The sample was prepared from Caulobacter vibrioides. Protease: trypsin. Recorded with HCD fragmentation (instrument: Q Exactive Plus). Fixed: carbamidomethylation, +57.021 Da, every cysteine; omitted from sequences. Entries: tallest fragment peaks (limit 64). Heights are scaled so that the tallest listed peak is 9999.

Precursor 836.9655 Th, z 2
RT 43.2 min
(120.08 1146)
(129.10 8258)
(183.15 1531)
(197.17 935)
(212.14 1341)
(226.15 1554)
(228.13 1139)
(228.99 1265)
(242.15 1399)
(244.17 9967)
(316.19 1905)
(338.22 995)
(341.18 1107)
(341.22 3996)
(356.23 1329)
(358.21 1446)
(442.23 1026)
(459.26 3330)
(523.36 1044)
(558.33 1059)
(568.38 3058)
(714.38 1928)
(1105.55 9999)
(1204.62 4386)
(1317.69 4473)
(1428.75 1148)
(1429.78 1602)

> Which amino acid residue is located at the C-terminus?
Lysine (K)

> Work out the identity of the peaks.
{"immonium F": 120.08, "y(1)-H2O": 129.10, "y(2)-H2O": 226.15, "VQ internal": 228.13, "QL internal": 242.15, "y(2)": 244.17, "b(3)-H2O": 338.22, "y(3)-NH3": 341.18, "VQL internal": 341.22, "b(3)": 356.23, "y(3)": 358.21, "y(4)-NH3": 442.23, "y(4)": 459.26, "y(5)": 558.33, "b(5)": 568.38, "y(13)-H2O++": 714.38, "y(10)": 1105.55, "y(11)": 1204.62, "y(12)": 1317.69, "y(13)-NH3": 1428.75, "b(13)": 1429.78}

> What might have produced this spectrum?
KVQLVGDDLFVTNPK [0.99]

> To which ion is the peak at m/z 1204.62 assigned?
You are looking at y(11) at m/z 1204.62, which corresponds to the last 11 residues (VGDDLFVTNPK), charge 1+.